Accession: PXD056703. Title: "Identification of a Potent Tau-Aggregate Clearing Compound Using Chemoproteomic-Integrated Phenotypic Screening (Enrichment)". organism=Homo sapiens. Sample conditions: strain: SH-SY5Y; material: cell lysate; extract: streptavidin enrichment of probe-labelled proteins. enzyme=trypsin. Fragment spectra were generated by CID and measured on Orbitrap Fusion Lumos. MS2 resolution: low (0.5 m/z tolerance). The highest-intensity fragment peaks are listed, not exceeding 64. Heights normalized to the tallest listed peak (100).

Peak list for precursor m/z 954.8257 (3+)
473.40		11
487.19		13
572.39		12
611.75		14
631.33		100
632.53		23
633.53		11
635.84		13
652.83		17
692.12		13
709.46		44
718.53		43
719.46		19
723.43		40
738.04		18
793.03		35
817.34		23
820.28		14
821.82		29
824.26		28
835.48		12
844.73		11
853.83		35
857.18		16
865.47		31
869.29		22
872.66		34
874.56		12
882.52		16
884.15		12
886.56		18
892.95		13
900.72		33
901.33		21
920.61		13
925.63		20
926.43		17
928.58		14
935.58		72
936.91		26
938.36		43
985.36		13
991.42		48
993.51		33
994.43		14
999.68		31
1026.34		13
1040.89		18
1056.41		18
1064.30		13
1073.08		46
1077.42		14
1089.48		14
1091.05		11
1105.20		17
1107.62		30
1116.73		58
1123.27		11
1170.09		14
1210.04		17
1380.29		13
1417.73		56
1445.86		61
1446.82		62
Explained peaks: 487.19 (b_2), 631.33 (y_4), 652.83 (b_9++), 709.46 (b_10++), 718.53 (y_5), 719.46 (y_5 M+1), 723.43 (y_11++), 821.82 (b_12++), 865.47 (y_6), 935.58 (b_14++), 993.51 (y_7), 994.43 (y_7 M+1), 999.68 (b_15++), 1073.08 (b_16++), 1089.48 (b_7), 1107.62 (b_17-H2O++), 1116.73 (b_17++), 1417.73 (b_10), 1445.86 (y_11), 1446.82 (y_11 M+1)
Plausible peptides:
1) K(+229.16)ENC(+57.02)PAC(+57.02)SQLPQNIQFSPSAK(+229.16): strong
Elemental formula: C117[13C]8H202N32[15N]2O38S2 | Calculated mass: 2861.4570 Da | Error: -0.6 ppm | Cleavages seen: 9 of 20 | Source protein: NEDD8-activating enzyme E1 catalytic subunit (UBA3, Q8TBC4) | Residues: 361-381 | Neutral mass: 2861.455 Da